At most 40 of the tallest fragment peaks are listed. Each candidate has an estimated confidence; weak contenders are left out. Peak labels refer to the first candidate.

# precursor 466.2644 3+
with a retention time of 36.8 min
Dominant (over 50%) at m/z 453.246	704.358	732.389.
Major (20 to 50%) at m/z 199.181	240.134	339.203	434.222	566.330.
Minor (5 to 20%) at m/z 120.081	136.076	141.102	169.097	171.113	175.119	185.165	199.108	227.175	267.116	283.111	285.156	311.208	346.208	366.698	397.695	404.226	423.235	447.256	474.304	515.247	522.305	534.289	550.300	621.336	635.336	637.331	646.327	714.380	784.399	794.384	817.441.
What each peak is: y4 at 346.21, y5 +T at 447.26, y6 +S at 534.29, y7 +T at 635.34, y8 +P at 732.39, y8^2+ at 366.70, b2 +[+26.0157]-AA at 169.10, b3 +A at 240.13, b4 +V at 339.20, b5 +N at 453.25, b6 +I at 566.33, y8-18 at 714.38, a2 at 141.10, a4 at 311.21, internal-AV at 171.11, internal-PT at 199.11, internal-AVN at 285.16, internal-PTSTGA at 515.25
Proposed sequence: [+26.0157]-AAAVNIVPTSTGAAK
Assignment confidence: fairly confident, 90%
Calculated mass: 1395.7722 Da
Precursor error: -0.6 ppm
Explained intensity: 58%
Bond coverage: 10 of 14
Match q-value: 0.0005
Protein's organism: Synechocystis sp.
Residues whose order the peaks leave open: A1-A2, G12-K15

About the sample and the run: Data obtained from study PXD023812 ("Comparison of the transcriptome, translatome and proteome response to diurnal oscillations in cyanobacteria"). The sample was prepared from Synechocystis sp. PCC 6803 substr. GT-I. Experimental condition: strain: PCC 6803 substrain GT-I; material: cells; medium: BG-11; setting: turbidostat photobioreactor, artificial day-night light regime, 7% CO2. The protease here was trypsin. Measured on Q Exactive HF (HCD).